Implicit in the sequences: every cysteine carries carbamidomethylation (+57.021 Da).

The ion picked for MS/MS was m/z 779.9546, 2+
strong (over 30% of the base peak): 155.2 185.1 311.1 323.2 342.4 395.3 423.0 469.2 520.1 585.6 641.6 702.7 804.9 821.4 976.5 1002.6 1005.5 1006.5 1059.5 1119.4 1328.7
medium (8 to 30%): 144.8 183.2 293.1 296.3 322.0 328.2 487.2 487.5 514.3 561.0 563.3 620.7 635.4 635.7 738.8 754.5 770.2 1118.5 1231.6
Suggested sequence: VMPLIALADFIISR
Reliability: 90%
Chemical formula: C73H123N17O18S
Calculated mass: 1557.8953 Da
Mass error: -0.4 ppm
Intensity explained: 26%
Bond coverage: 6 of 13
Taxon: Trichodesmium erythraeum
Neutral mass: 1557.895 Da
Peak identities: 328.2 (b3); 635.4 (y5); 821.4 (y7); 1005.5 (y9); 1006.5 (y9 13C); 1118.5 (y10); 1231.6 (y11); 1328.7 (y12)

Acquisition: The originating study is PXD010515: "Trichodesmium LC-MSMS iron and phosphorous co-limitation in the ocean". Sample species: Trichodesmium erythraeum IMS101. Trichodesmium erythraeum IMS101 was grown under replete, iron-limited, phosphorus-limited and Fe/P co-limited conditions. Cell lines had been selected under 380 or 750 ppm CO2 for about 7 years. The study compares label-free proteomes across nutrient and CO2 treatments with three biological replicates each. Recorded for this sample: strain: IMS101. Digestion of the proteins employed trypsin. Mass spectrometer used: Orbitrap Fusion. Fragment m/z values are accurate only to about 0.5.